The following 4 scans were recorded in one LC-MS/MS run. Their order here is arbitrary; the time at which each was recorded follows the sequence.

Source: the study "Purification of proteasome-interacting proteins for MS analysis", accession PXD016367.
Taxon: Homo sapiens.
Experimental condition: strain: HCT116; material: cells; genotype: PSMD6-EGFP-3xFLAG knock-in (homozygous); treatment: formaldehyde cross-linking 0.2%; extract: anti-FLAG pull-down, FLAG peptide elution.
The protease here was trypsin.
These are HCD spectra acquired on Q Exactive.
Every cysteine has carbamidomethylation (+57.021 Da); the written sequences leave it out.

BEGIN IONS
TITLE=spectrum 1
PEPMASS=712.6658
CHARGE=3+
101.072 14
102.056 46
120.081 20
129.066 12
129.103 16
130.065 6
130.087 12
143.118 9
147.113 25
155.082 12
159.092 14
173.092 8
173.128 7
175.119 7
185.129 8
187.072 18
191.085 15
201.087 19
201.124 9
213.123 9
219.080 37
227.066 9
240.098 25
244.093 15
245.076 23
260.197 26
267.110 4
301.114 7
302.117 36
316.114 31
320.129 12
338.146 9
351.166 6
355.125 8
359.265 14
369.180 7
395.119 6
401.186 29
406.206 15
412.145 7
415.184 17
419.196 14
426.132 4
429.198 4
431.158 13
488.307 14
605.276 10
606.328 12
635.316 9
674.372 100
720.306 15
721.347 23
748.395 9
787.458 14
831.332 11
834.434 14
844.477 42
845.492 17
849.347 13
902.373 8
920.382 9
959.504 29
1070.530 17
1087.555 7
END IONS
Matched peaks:
101.072 imm(Q)
102.056 imm(E)
129.103 y1-H2O
130.087 y1-NH3
147.113 y1
155.082 b2-CH4SO
159.092 imm(W)
173.092 int. AT
173.128 int. TV-CO
187.072 int. GE
191.085 a2
201.087 int. EA
201.124 int. TV
219.080 b2
227.066 int. DE-H2O
244.093 int. QD
245.076 int. DE
260.197 y2
301.114 int. QDG
302.117 b3-H2O
316.114 int. DEA
320.129 b3
359.265 y3
401.186 b4-H2O
415.184 int. GEEV
419.196 b4
429.198 int. IGEE
431.158 int. WDE
488.307 y4
605.276 b5
635.316 y12-H2O^2
674.372 y6
720.306 b6
787.458 y7
831.332 b7-H2O
844.477 y8
849.347 b7
902.373 b8-H2O
920.382 b8
959.504 y9
1070.530 y10-NH3
1087.555 y10
Peptide call: M[+15.9949]ATVWDEAEQDGIGEEVLK
Posterior probability: 99%
Elution time: 88.0 minutes

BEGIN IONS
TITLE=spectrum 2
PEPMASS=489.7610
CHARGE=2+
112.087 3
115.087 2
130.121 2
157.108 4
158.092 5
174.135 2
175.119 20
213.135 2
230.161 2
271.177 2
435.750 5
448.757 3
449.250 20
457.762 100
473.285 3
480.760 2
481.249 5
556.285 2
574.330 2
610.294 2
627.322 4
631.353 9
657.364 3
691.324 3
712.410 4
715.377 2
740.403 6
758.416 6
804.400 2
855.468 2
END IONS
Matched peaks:
112.087 imm(R-NH3)
157.108 y1-H2O
158.092 y1-NH3
175.119 y1
230.161 a2
271.177 y2-NH3
457.762 precursor-CH4SO^2
473.285 y4
480.760 precursor-H2O^2
481.249 precursor-NH3^2
556.285 b5-CH4SO
574.330 y5
627.322 b6-CH4SO
657.364 y6-CH4SO
691.324 b6
740.403 b7-CH4SO
758.416 y7-CH4SO
804.400 b7
Peptide call: RTM[+15.9949]TNALR
Posterior probability: 99%
Elution time: 32.5 minutes

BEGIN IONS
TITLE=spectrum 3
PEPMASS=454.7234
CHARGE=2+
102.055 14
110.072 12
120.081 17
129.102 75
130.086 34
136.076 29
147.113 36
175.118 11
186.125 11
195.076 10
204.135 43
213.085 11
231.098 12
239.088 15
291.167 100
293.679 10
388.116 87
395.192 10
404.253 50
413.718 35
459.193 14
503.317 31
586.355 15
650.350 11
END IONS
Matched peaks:
102.055 a1
129.102 y1-H2O
130.086 y1-NH3
147.113 y1
186.125 y2-H2O
204.135 y2
231.098 a2
291.167 y3
388.116 b3-H2O
404.253 y4
503.317 y5
586.355 y6-CH4SO
650.350 y6
Peptide call: EEM[+15.9949]VLSGK
Posterior probability: 99%
Elution time: 42.2 minutes

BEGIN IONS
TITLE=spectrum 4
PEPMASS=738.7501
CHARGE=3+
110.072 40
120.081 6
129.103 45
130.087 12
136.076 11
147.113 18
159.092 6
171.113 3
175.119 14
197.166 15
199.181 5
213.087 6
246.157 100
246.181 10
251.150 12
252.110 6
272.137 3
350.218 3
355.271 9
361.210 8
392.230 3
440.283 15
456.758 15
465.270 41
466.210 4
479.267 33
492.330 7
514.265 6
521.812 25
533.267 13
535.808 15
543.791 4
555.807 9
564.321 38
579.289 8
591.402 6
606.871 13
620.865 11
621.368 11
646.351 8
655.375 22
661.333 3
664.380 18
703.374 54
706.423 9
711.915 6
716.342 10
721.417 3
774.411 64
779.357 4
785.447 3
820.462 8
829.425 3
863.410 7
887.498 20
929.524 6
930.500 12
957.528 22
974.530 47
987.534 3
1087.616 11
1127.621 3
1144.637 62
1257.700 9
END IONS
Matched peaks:
110.072 imm(H)
171.113 int. IG
175.119 y1
246.157 y2
251.150 int. LH
252.110 int. NH
350.218 int. LHV
355.271 b3
479.267 b8^2
492.330 b4
533.267 y5
535.808 b9^2
555.807 b10-NH3^2
564.321 b10^2
591.402 b5
620.865 b11^2
621.368 b11^2 13C
646.351 y6
655.375 b12-H2O^2
664.380 b12^2
703.374 y7
706.423 b6
711.915 b13-H2O^2
774.411 y8
820.462 b7
887.498 y9
930.500 y18^2
957.528 b8
974.530 y10
1087.616 y11
1127.621 b10
1144.637 y12
1257.700 y13
Peptide call: KILHVDNHIGISIAGLTADAR
Posterior probability: 99%
Elution time: 78.3 minutes